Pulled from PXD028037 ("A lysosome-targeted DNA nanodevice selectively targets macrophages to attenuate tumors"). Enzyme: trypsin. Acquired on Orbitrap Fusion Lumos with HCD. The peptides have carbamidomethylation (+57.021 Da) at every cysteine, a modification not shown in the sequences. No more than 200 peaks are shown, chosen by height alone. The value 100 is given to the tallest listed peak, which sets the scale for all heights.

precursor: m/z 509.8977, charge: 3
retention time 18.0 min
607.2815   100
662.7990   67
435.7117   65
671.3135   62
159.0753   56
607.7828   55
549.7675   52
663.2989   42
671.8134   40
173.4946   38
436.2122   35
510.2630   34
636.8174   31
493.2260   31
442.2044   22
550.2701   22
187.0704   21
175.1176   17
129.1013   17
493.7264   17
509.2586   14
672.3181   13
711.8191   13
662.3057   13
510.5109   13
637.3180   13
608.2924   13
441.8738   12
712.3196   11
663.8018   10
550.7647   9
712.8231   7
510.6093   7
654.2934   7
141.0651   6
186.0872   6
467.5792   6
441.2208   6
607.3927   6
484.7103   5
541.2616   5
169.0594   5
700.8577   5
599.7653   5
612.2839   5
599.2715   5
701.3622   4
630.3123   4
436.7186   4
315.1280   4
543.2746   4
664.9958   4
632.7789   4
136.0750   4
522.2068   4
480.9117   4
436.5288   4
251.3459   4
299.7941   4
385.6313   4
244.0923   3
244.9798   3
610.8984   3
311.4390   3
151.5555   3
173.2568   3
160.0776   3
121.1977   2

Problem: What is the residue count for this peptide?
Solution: Length: 13 residues.

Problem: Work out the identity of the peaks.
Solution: 175.1176 -> y1 +R, 441.2208 -> y3 +HE, 435.7117 -> y7(2+), 493.2260 -> y8(2+) +D, 549.7675 -> y9(2+) +L, 607.2815 -> y10(2+) +D, 671.3135 -> y11(2+) +Q, 187.0704 -> b2 +DA, 315.1280 -> b3 +Q, 484.7103 -> y8-NH3(2+), 662.3057 -> y11-H2O(2+), 662.7990 -> y11-NH3(2+), 169.0594 -> b2-H2O, 159.0753 -> a2, 244.0923 -> internal QD, 160.0776 -> a2 M+1, 436.2122 -> y7(2+) M+1, 493.7264 -> y8(2+) M+1, 550.2701 -> y9(2+) M+1, 607.7828 -> y10(2+) M+1, 663.2989 -> y11-NH3(2+) M+1, 663.8018 -> y11-NH3(2+) M+2, 671.8134 -> y11(2+) M+1, 672.3181 -> y11(2+) M+2

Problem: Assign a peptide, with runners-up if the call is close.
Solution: DAQDLDSGREHER
Match confidence: 99%
Could also be: none in contention